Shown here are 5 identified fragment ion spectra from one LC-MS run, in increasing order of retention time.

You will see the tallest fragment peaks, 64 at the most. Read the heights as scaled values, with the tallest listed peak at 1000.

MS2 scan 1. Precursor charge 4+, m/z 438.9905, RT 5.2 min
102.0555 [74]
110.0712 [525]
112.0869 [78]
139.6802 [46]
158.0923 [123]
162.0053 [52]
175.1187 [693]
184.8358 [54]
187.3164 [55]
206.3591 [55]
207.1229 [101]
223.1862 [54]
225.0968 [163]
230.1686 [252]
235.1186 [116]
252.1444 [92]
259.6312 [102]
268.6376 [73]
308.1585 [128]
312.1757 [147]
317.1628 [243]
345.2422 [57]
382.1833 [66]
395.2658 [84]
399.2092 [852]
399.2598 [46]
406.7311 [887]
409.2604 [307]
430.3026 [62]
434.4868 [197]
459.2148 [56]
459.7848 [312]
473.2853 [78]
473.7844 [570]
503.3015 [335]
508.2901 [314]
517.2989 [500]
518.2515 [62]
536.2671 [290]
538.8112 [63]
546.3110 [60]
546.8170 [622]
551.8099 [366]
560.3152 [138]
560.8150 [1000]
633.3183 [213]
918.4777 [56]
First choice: (tmt)-K(tmt)TEESSPHSHR
Match probability: 99%
Elemental formula: C68[13C]8H123N21[15N]2O24
Precursor error: +0.5 ppm
Bonds covered: 8 of 10
Order not fixed by the main ion series: K1-E3
Annotated peaks:
102.0555 [74] imm E
110.0712 [525] imm H
112.0869 [78] imm R-NH3
139.6802 [46] unknown
158.0923 [123] y1-NH3
162.0053 [52] unknown
175.1187 [693] y1
184.8358 [54] unknown
187.3164 [55] unknown
206.3591 [55] unknown
207.1229 [101] int. PH-CO
223.1862 [54] unknown
225.0968 [163] int. HS
230.1686 [252] whole tag
235.1186 [116] int. PH
252.1444 [92] unknown
259.6312 [102] y4-H2O²⁺
268.6376 [73] y4²⁺
308.1585 [128] y5-H2O²⁺
312.1757 [147] y2
317.1628 [243] y5²⁺
345.2422 [57] unknown
382.1833 [66] y3-NH3
395.2658 [84] unknown
399.2092 [852] y3
399.2598 [46] unknown
406.7311 [887] unknown
409.2604 [307] b3²⁺
430.3026 [62] unknown
434.4868 [197] parent-H2O⁴⁺
459.2148 [56] unknown
459.7848 [312] unknown
473.2853 [78] unknown
473.7844 [570] b4²⁺
503.3015 [335] unknown
508.2901 [314] b5-H2O²⁺
517.2989 [500] b5²⁺
518.2515 [62] y4-H2O
536.2671 [290] y4
538.8112 [63] unknown
546.3110 [60] unknown
546.8170 [622] unknown
551.8099 [366] b6-H2O²⁺
560.3152 [138] unknown
560.8150 [1000] b6²⁺
633.3183 [213] y5
918.4777 [56] unknown

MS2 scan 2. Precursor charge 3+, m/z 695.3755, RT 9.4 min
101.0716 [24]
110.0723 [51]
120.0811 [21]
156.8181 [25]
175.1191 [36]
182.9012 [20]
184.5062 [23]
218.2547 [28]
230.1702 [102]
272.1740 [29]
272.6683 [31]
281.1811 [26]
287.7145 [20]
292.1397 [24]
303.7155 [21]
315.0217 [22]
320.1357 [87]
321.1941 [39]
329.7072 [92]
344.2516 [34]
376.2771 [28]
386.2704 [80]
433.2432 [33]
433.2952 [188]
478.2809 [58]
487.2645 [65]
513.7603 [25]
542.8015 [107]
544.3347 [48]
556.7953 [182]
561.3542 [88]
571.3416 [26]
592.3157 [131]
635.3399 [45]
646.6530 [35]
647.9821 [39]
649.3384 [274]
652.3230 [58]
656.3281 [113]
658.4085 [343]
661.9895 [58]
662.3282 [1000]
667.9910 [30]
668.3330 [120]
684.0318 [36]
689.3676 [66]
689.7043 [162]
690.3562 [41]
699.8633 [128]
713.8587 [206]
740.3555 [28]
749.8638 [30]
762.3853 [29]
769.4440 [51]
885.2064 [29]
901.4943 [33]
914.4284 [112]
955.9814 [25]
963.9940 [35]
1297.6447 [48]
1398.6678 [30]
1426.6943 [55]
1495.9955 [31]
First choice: (tmt)-RPPSTSQEANEPQGK(tmt)
Match probability: 99%
Elemental formula: C82[13C]8H148N24[15N]2O30
Precursor error: -0.8 ppm
Bonds covered: 8 of 14
Order not fixed by the main ion series: P2-E8
Annotated peaks:
101.0716 [24] imm Q
110.0723 [51] unknown
120.0811 [21] unknown
156.8181 [25] unknown
175.1191 [36] unknown
182.9012 [20] unknown
184.5062 [23] unknown
218.2547 [28] unknown
230.1702 [102] whole tag
272.1740 [29] unknown
272.6683 [31] y3-NH3²⁺
281.1811 [26] y3²⁺
287.7145 [20] unknown
292.1397 [24] unknown
303.7155 [21] unknown
315.0217 [22] unknown
320.1357 [87] unknown
321.1941 [39] y4-NH3²⁺
329.7072 [92] y4²⁺
344.2516 [34] unknown
376.2771 [28] y1
386.2704 [80] b1
433.2432 [33] unknown
433.2952 [188] y2
478.2809 [58] unknown
487.2645 [65] unknown
513.7603 [25] unknown
542.8015 [107] unknown
544.3347 [48] y3-NH3
556.7953 [182] b8²⁺
561.3542 [88] y3
571.3416 [26] unknown
592.3157 [131] b9²⁺
635.3399 [45] unknown
646.6530 [35] unknown
647.9821 [39] unknown
649.3384 [274] b10²⁺
652.3230 [58] unknown
656.3281 [113] unknown
658.4085 [343] y4
661.9895 [58] unknown
662.3282 [1000] unknown
667.9910 [30] unknown
668.3330 [120] unknown
684.0318 [36] unknown
689.3676 [66] parent-H2O³⁺
689.7043 [162] parent-NH3³⁺
690.3562 [41] unknown
699.8633 [128] unknown
713.8587 [206] b11²⁺
740.3555 [28] unknown
749.8638 [30] unknown
762.3853 [29] b12²⁺
769.4440 [51] y5-H2O
885.2064 [29] unknown
901.4943 [33] y6
914.4284 [112] unknown
955.9814 [25] unknown
963.9940 [35] unknown
1297.6447 [48] unknown
1398.6678 [30] unknown
1426.6943 [55] b11
1495.9955 [31] unknown

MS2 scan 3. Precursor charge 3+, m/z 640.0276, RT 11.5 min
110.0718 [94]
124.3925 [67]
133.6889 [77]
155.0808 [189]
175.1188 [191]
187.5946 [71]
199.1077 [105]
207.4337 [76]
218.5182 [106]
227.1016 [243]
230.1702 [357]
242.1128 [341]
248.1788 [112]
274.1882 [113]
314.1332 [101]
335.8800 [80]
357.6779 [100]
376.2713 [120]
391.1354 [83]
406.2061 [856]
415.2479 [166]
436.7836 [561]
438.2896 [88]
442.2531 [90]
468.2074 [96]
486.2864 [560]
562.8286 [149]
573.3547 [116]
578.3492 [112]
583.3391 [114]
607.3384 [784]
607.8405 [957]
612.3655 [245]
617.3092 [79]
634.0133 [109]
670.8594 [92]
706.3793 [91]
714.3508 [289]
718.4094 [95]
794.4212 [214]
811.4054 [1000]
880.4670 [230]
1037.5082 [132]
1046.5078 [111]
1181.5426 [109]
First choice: (tmt)-VK(tmt)ADHDSEAMK(tmt)
Match probability: 95%
Elemental formula: C74[13C]12H143N18[15N]3O25S
Precursor error: +0.6 ppm
Bonds covered: 5 of 10
Order not fixed by the main ion series: V1-D4, H5-D6, S7-E8
Annotated peaks:
110.0718 [94] imm H
124.3925 [67] unknown
133.6889 [77] unknown
155.0808 [189] unknown
175.1188 [191] unknown
187.5946 [71] unknown
199.1077 [105] unknown
207.4337 [76] unknown
218.5182 [106] unknown
227.1016 [243] unknown
230.1702 [357] whole tag
242.1128 [341] unknown
248.1788 [112] unknown
274.1882 [113] unknown
314.1332 [101] unknown
335.8800 [80] unknown
357.6779 [100] unknown
376.2713 [120] y1
391.1354 [83] unknown
406.2061 [856] unknown
415.2479 [166] unknown
436.7836 [561] b4²⁺
438.2896 [88] unknown
442.2531 [90] unknown
468.2074 [96] unknown
486.2864 [560] unknown
562.8286 [149] b6²⁺
573.3547 [116] unknown
578.3492 [112] y3
583.3391 [114] unknown
607.3384 [784] unknown
607.8405 [957] unknown
612.3655 [245] unknown
617.3092 [79] unknown
634.0133 [109] parent-H2O³⁺
670.8594 [92] b8²⁺
706.3793 [91] b9²⁺
714.3508 [289] unknown
718.4094 [95] unknown
794.4212 [214] y5
811.4054 [1000] unknown
880.4670 [230] unknown
1037.5082 [132] unknown
1046.5078 [111] y7
1181.5426 [109] unknown

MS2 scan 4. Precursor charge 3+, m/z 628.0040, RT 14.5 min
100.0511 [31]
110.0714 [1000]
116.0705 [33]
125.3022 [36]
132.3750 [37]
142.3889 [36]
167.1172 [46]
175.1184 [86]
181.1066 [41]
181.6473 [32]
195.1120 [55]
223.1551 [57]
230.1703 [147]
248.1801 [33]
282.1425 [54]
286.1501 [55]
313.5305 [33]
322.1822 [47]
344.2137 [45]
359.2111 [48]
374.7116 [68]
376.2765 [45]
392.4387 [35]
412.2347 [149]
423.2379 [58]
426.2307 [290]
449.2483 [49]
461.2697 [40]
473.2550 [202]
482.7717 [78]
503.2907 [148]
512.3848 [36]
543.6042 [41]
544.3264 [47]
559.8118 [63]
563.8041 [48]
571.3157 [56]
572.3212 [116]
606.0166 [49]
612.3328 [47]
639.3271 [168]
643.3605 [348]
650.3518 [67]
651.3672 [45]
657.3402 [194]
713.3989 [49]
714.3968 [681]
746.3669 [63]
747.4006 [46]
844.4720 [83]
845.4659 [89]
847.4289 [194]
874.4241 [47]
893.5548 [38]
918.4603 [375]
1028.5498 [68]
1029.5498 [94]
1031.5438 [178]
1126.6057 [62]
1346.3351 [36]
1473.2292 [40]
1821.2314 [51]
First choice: (tmt)-ENVAAHLATQDTVQR
Match probability: 99%
Elemental formula: C76[13C]4H133N24[15N]O27
Precursor error: -0.3 ppm
Bonds covered: 10 of 14
Order not fixed by the main ion series: T9-D11, T12-Q14
Annotated peaks:
100.0511 [31] unknown
110.0714 [1000] imm H
116.0705 [33] unknown
125.3022 [36] unknown
132.3750 [37] unknown
142.3889 [36] unknown
167.1172 [46] unknown
175.1184 [86] y1
181.1066 [41] unknown
181.6473 [32] unknown
195.1120 [55] unknown
223.1551 [57] unknown
230.1703 [147] whole tag
248.1801 [33] unknown
282.1425 [54] unknown
286.1501 [55] y2-NH3
313.5305 [33] unknown
322.1822 [47] unknown
344.2137 [45] unknown
359.2111 [48] b1
374.7116 [68] unknown
376.2765 [45] unknown
392.4387 [35] unknown
412.2347 [149] unknown
423.2379 [58] unknown
426.2307 [290] b6²⁺
449.2483 [49] unknown
461.2697 [40] unknown
473.2550 [202] b2
482.7717 [78] b7²⁺
503.2907 [148] y4
512.3848 [36] unknown
543.6042 [41] unknown
544.3264 [47] a3
559.8118 [63] b9-H2O²⁺
563.8041 [48] unknown
571.3157 [56] unknown
572.3212 [116] b3
606.0166 [49] unknown
612.3328 [47] unknown
639.3271 [168] unknown
643.3605 [348] b4
650.3518 [67] unknown
651.3672 [45] unknown
657.3402 [194] unknown
713.3989 [49] unknown
714.3968 [681] b5
746.3669 [63] unknown
747.4006 [46] unknown
844.4720 [83] unknown
845.4659 [89] unknown
847.4289 [194] y7
874.4241 [47] unknown
893.5548 [38] unknown
918.4603 [375] y8
1028.5498 [68] unknown
1029.5498 [94] unknown
1031.5438 [178] y9
1126.6057 [62] unknown
1346.3351 [36] unknown
1473.2292 [40] unknown
1821.2314 [51] unknown

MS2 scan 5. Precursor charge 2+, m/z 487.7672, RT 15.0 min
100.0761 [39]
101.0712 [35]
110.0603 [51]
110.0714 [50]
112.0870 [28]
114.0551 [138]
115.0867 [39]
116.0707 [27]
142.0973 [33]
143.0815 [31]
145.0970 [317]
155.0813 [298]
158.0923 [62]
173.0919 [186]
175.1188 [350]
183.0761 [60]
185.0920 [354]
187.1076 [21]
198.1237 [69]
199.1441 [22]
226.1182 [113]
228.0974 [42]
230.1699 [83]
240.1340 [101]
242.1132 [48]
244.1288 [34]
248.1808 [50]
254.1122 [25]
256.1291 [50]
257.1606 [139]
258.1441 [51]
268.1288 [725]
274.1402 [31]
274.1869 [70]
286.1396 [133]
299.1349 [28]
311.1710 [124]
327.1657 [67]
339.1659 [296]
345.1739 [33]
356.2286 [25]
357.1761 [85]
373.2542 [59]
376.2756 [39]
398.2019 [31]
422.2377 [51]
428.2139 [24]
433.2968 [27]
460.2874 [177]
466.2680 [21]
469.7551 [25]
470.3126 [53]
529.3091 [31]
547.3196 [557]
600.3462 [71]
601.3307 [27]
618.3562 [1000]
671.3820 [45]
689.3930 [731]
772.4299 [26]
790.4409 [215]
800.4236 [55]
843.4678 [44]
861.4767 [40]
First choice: (ac)-AATAASSVVR
Match probability: 99%
Elemental formula: C40H71N13O15
Precursor error: +0.6 ppm
Bonds covered: 9 of 9
Order not fixed by the main ion series: none
Annotated peaks:
100.0761 [39] unknown
101.0712 [35] unknown
110.0603 [51] unknown
110.0714 [50] unknown
112.0870 [28] imm R-NH3
114.0551 [138] b1
115.0867 [39] int. AA-CO
116.0707 [27] unknown
142.0973 [33] unknown
143.0815 [31] int. AA
145.0970 [317] int. AT-CO
155.0813 [298] int. AT-H2O
158.0923 [62] y1-NH3
173.0919 [186] int. AT
175.1188 [350] y1
183.0761 [60] unknown
185.0920 [354] b2
187.1076 [21] int. SV
198.1237 [69] unknown
199.1441 [22] int. VV
226.1182 [113] int. ATA-H2O
228.0974 [42] unknown
230.1699 [83] unknown
240.1340 [101] unknown
242.1132 [48] unknown
244.1288 [34] int. ATA
248.1808 [50] unknown
254.1122 [25] unknown
256.1291 [50] int. SSV-H2O
257.1606 [139] y2-NH3
258.1441 [51] a3
268.1288 [725] b3-H2O
274.1402 [31] int. SSV
274.1869 [70] y2
286.1396 [133] b3
299.1349 [28] unknown
311.1710 [124] unknown
327.1657 [67] unknown
339.1659 [296] b4-H2O
345.1739 [33] int. ASSV
356.2286 [25] y3-NH3
357.1761 [85] b4
373.2542 [59] y3
376.2756 [39] unknown
398.2019 [31] unknown
422.2377 [51] y9-H2O²⁺
428.2139 [24] b5
433.2968 [27] unknown
460.2874 [177] y4
466.2680 [21] unknown
469.7551 [25] unknown
470.3126 [53] unknown
529.3091 [31] y5-H2O
547.3196 [557] y5
600.3462 [71] y6-H2O
601.3307 [27] y6-NH3
618.3562 [1000] y6
671.3820 [45] y7-H2O
689.3930 [731] y7
772.4299 [26] y8-H2O
790.4409 [215] y8
800.4236 [55] unknown
843.4678 [44] y9-H2O
861.4767 [40] y9

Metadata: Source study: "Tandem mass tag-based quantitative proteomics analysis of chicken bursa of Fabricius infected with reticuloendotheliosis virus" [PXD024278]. organism=Gallus gallus. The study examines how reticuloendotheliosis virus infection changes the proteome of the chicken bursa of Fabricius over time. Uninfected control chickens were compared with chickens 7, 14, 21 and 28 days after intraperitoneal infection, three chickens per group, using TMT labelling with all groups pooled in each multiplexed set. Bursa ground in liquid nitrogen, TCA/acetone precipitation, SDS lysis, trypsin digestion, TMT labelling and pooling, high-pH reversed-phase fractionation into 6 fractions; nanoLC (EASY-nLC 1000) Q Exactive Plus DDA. Proteins were digested with trypsin. Acquisition details: instrument Q Exactive Plus, fragmentation HCD.